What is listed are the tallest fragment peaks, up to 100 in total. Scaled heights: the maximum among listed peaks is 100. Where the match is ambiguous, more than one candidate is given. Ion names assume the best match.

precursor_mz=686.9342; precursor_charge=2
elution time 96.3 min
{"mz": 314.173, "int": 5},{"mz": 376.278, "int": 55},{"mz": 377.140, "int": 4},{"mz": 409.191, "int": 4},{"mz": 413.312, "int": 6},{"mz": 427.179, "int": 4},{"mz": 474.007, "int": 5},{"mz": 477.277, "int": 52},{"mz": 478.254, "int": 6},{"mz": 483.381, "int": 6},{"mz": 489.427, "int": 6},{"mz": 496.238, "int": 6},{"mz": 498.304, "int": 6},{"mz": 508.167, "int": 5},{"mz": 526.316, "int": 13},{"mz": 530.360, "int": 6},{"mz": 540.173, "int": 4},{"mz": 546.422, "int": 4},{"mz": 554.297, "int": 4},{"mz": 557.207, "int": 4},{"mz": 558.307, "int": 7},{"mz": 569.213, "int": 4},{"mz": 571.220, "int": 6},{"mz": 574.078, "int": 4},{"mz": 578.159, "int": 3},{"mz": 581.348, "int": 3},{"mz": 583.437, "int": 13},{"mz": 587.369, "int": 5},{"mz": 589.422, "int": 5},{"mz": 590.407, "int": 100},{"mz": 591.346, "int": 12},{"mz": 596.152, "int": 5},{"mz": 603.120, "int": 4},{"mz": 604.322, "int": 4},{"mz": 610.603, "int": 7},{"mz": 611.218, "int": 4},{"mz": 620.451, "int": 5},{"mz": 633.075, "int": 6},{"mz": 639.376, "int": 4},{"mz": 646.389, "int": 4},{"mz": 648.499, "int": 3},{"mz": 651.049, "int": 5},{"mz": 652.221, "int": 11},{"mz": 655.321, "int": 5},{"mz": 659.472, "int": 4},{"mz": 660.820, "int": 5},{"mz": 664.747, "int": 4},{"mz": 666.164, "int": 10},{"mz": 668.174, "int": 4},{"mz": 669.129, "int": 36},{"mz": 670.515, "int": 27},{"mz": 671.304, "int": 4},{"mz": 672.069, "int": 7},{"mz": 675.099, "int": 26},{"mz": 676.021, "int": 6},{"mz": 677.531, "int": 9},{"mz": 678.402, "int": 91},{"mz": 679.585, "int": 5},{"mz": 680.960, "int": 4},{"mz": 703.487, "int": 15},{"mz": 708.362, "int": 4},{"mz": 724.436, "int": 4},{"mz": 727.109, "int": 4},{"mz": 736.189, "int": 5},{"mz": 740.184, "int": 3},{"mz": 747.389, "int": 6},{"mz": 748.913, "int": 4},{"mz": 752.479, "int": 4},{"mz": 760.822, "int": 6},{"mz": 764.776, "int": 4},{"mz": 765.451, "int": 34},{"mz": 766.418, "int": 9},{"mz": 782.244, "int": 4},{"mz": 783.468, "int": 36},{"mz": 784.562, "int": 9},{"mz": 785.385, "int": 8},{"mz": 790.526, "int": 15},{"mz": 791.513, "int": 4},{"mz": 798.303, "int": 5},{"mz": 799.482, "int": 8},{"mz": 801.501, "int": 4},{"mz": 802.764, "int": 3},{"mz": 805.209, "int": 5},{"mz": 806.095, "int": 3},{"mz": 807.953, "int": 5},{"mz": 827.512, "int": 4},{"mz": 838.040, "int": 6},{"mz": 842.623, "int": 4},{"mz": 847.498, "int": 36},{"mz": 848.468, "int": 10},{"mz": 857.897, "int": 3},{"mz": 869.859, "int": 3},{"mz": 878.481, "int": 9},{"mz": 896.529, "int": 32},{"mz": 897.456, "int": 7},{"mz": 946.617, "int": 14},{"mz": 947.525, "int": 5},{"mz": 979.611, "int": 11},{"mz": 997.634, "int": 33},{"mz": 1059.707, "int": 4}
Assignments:
- y1, 376.278
- y3, 590.407
- y4, 703.487
- y5, 790.526
- y7, 946.617
- y8, 1059.707
- y8++, 530.360
- b3, 314.173
- b5, 526.316
- b8, 783.468
- b9, 896.529
- b8-H2O, 765.451
- b10-H2O, 979.611
- precursor-NH3++, 678.402
Best match: EAIIVGSIITK(tmt)
Estimated probability: 0.98
Alternatives: n/a
Mods: a TMT 6/10/11-plex tag on K11; Matched intensity: 40%; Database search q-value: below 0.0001; Protein match: Bystin (BYSL, Q13895); Protein positions: 304-314; Taxon: Homo sapiens

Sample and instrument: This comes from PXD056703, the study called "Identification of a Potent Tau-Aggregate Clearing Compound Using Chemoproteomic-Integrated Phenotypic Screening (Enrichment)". The sample was prepared from Homo sapiens. The sample: strain: SH-SY5Y; material: cell lysate; extract: streptavidin enrichment of probe-labelled proteins. Digestion of the proteins employed trypsin. Instrument: Orbitrap Fusion Lumos (fragmentation by CID).